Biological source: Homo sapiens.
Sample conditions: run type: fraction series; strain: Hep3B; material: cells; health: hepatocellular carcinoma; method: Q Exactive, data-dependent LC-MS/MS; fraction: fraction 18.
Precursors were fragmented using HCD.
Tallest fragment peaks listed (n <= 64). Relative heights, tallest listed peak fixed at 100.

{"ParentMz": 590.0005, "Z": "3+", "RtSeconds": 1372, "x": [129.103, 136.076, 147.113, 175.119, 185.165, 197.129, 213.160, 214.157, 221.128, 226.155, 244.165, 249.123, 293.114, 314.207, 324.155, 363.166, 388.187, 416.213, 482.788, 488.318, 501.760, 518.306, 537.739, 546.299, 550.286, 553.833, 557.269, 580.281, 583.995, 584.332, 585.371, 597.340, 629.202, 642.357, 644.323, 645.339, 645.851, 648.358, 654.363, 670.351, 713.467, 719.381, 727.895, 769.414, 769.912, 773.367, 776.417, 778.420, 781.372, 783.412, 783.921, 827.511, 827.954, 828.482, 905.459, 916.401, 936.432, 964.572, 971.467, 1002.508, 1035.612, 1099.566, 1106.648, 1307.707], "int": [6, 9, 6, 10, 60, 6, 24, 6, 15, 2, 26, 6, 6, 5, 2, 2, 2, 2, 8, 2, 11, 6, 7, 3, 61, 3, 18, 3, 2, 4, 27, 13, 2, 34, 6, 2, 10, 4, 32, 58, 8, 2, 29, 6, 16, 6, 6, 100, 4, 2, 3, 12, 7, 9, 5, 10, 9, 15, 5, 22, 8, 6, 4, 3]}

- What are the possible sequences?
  {"LVTFNSAAHNKPSLIR": "confident"}

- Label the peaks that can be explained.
  y1+ at 175.119 | a2+ at 185.165 | b2+ at 213.160 | int TF-CO at 221.128 | int KP at 226.155 | int TF at 249.123 | b3+ at 314.207 | int TFN at 363.166 | y8++ at 482.788 | y4+ at 488.318 | y9++ at 518.306 | parent-H2O+++ at 583.995 | parent-H2O+++ 13C at 584.332 | y5+ at 585.371 | y11++ at 597.340 | y12-NH3++ at 645.851 | y12++ at 654.363 | y6+ at 713.467 | y13-NH3++ at 719.381 | y13++ at 727.895 | y14-H2O++ at 769.414 | y14-NH3++ at 769.912 | y14++ at 778.420 | y7+ at 827.511 | y15++ at 827.954 | y8+ at 964.572 | y9+ at 1035.612 | y10+ at 1106.648 | y12+ at 1307.707

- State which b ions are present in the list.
  b2 and b3.